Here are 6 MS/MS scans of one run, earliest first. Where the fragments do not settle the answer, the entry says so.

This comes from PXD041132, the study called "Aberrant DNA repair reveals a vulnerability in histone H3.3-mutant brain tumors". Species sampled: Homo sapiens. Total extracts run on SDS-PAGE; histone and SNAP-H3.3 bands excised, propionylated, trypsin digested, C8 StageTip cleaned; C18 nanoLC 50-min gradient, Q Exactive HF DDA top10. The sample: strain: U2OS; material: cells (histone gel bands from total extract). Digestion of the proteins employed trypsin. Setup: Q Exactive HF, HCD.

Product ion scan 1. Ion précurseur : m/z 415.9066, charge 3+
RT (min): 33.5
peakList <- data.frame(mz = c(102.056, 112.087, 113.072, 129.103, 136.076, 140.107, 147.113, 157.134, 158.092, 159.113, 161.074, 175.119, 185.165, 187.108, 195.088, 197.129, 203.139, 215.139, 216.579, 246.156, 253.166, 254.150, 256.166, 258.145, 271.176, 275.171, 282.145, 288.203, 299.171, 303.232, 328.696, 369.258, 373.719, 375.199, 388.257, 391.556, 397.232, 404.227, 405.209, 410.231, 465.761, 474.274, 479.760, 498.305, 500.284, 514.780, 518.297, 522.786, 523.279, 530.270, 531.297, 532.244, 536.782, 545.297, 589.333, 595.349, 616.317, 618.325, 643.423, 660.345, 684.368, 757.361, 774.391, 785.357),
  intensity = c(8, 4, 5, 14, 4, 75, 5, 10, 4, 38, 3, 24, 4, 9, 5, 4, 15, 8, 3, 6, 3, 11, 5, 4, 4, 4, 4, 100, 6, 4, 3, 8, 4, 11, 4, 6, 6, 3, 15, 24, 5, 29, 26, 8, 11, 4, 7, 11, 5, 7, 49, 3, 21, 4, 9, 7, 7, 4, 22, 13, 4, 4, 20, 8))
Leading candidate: K(prop)NKYRPDLR [90%]
Formula: C55H92N18O15
What each peak is:
y1	175.119
y2	288.203
y4	500.284
y5++	328.696
y6++	410.231
y7++	474.274
y8++	531.297
b2	299.171
b5++	373.719
b7++	479.760
y1-NH3	158.092
y7-NH3++	465.761
y8-NH3++	522.786
b2-NH3	282.145
a1	157.134
a2	271.176
immonium R-NH3	112.087
immonium Y	136.076

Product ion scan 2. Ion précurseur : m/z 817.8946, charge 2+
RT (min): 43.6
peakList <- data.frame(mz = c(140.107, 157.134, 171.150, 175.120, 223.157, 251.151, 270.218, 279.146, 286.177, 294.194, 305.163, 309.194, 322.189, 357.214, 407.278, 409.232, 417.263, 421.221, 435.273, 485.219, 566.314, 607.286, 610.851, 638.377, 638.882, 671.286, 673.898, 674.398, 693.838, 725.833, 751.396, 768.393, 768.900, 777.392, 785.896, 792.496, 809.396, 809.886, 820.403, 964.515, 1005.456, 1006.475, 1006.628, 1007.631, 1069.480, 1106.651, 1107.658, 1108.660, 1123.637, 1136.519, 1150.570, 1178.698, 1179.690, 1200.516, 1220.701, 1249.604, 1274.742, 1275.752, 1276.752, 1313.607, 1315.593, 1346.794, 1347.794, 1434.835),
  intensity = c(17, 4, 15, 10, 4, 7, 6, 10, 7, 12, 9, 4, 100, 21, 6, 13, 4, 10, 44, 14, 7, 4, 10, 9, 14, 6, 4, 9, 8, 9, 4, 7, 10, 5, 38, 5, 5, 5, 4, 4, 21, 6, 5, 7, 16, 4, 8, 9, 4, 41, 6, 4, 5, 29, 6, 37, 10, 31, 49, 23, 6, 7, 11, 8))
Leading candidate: K(prop)HIMGQNVADYM(ox)R [90%]
Formula: C69H111N21O21S2
What each peak is:
y1	175.120
y3	485.219
y5	671.286
y9	1069.480
y10	1200.516
y12++	725.833
b2	322.189
b3	435.273
b4	566.314
b6	751.396
b8	964.515
b10	1150.570
y3-CH4SO	421.221
y5-CH4SO	607.286
y7-CH4SO	820.403
y10-CH4SO	1136.519
y11-CH4SO	1249.604
y12-CH4SO++	693.838
b2-NH3	305.163
b3-H2O	417.263
a1	157.134
a2	294.194
a3	407.278
precursor-CH4SO++	785.896

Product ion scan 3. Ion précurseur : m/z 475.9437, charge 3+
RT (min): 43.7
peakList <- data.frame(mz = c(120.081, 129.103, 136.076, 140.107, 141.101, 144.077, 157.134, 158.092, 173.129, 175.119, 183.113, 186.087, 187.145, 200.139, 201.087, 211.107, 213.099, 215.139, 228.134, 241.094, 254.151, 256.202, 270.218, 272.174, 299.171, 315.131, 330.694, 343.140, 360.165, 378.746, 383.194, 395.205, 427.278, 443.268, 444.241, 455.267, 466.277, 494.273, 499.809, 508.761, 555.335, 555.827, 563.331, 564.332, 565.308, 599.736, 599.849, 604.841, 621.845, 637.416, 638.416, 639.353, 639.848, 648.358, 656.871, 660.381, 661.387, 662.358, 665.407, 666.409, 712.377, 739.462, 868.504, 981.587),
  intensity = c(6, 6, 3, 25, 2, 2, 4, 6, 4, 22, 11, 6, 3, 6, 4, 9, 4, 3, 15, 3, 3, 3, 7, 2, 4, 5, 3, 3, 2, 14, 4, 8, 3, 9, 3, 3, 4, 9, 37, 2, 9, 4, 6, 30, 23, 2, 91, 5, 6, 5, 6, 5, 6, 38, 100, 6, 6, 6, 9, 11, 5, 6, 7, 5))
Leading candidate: INAEIEK(prop)QLRR [90%]
Formula: C61H108N20O19
What each peak is:
y1	175.119
y5++	378.746
y6++	443.268
y7++	499.809
y8++	564.332
y9++	599.849
y10++	656.871
b2	228.134
b3	299.171
y1-NH3	158.092
y3-NH3	427.278
y4-NH3	555.335
y5-NH3	739.462
y6-NH3	868.504
y7-NH3	981.587
y10-NH3++	648.358
b2-NH3	211.107
a2	200.139
internal NA	186.087
internal AE	201.087
internal NAE	315.131

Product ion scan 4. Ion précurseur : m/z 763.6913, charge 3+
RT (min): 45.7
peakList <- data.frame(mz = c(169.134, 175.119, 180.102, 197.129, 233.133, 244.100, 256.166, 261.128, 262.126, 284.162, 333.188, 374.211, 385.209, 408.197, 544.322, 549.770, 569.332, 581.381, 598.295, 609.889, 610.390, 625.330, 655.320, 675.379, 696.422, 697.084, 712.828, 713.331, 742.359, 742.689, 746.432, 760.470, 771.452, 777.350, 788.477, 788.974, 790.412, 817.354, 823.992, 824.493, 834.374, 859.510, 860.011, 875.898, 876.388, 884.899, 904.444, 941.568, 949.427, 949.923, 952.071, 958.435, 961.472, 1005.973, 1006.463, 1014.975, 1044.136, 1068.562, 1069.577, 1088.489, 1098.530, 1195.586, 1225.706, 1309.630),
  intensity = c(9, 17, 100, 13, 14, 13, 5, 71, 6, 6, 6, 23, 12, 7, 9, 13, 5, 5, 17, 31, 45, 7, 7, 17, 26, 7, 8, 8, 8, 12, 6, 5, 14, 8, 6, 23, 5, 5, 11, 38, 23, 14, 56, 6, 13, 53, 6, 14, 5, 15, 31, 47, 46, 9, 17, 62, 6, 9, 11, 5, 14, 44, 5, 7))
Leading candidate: IM(ox)LFTNEDNPHGNDSAK(prop)ASR [65%]
What each peak is:
y1	175.119
y3	333.188
y6	675.379
y7	790.412
y8	904.444
y9	961.472
y10	1098.530
y10++	549.770
y11	1195.586
y11++	598.295
y12	1309.630
y12++	655.320
y13++	712.828
y14++	777.350
y15++	834.374
y16++	884.899
y17++	958.435
y18++	1014.975
y19++	1088.489
b2	261.128
b3	374.211
y16-H2O++	875.898
y16-NH3++	876.388
y17-H2O++	949.427
y17-NH3++	949.923
y18-H2O++	1005.973
y18-NH3++	1006.463
b2-CH4SO	197.129
a2	233.133
precursor-CH4SO+++	742.359
internal AK(prop)	256.166
internal M(ox)LF	408.197
y13++ isotope	713.331
precursor-CH4SO+++ isotope	742.689

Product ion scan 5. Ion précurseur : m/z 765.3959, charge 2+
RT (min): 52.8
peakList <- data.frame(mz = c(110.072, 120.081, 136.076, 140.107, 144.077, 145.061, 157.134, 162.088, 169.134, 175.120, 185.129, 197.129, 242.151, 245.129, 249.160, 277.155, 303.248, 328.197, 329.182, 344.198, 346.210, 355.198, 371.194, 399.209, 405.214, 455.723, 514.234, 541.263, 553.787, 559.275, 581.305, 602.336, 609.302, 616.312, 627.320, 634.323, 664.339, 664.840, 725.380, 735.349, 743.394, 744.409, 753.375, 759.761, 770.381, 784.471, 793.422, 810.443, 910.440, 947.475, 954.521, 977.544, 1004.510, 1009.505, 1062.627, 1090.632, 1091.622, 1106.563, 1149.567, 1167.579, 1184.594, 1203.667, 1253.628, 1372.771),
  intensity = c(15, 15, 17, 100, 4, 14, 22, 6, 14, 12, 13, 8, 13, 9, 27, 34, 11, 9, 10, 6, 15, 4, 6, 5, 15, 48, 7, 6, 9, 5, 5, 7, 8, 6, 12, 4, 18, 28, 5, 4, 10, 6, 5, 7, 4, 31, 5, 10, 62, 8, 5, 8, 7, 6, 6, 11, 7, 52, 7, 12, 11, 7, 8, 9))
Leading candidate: YLFPVPK(prop)DDSHR [90%]
Formula: C71H104N18O20
What each peak is:
y1	175.120
y3	399.209
y4	514.234
y7	910.440
y7++	455.723
y8	1009.505
y9	1106.563
y9++	553.787
y10	1253.628
y10++	627.320
b2	277.155
b5-H2O	602.336
a2	249.160
internal FPV	344.198
immonium H	110.072
immonium F	120.081
immonium Y	136.076

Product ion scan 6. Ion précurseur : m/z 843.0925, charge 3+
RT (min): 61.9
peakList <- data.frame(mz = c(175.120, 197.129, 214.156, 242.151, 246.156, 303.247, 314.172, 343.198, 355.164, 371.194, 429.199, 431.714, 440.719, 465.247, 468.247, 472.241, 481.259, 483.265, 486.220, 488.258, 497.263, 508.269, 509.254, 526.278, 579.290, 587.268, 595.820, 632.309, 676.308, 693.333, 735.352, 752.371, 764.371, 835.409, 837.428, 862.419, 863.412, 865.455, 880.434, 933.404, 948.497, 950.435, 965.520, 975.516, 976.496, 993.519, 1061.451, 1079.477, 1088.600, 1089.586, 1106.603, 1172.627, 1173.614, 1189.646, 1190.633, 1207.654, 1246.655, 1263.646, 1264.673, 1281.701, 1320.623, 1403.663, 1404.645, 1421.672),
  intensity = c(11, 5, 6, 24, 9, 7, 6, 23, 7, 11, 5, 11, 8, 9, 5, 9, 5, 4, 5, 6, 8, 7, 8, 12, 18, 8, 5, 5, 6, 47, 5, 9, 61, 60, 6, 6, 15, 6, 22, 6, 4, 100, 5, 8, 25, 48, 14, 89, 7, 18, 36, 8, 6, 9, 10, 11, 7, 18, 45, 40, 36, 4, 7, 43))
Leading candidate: ADLTAEMISAPLGDFRHTMHVGR with an M+2 precursor [35%]
What each peak is:
y1	175.120
y8	993.519
y8++	497.263
b5	472.241
y8-H2O	975.516
y8-NH3	976.496
y8-H2O++	488.258